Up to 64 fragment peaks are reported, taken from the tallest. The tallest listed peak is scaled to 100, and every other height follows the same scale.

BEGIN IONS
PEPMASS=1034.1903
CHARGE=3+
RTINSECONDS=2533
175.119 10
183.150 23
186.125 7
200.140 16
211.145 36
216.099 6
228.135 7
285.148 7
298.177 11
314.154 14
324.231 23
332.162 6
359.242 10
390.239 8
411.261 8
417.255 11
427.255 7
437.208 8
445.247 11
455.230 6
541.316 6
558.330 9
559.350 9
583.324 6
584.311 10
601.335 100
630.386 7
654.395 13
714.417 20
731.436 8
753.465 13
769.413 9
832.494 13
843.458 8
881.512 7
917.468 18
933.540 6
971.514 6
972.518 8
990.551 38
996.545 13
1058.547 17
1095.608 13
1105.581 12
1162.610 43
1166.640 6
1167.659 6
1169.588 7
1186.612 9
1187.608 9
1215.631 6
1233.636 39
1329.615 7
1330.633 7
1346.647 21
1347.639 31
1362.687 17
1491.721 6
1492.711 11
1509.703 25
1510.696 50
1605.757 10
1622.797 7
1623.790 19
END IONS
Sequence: NIGAK(cam)LVQDVANNTNEEAGDGTTTATVLAR
Conf.: 75%
Observed mass: 3099.549 Da
Assignments:
175.119: y(1)
200.140: a(2)
228.135: b(2)
359.242: y(3)
541.316: b(5)
559.350: y(5)
630.386: y(6)
654.395: b(6)
714.417: y(7)-NH3
731.436: y(7)
753.465: b(7)
832.494: y(8)
881.512: b(8)
933.540: y(9)
990.551: y(10)
996.545: b(9)
1095.608: b(10)
1105.581: y(11)
1162.610: y(12)
1166.640: b(11)
1215.631: y(13)-H2O
1233.636: y(13)
1362.687: y(14)
1491.721: y(15)
1605.757: y(16)

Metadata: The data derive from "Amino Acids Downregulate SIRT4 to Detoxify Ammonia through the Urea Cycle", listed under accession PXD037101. The sample was obtained from Mus musculus. Recorded for this sample: material: liver; extract: carbamyl-lysine peptide immunoenrichment. enzyme=trypsin. Instrument: Orbitrap Fusion Lumos (fragmentation by HCD).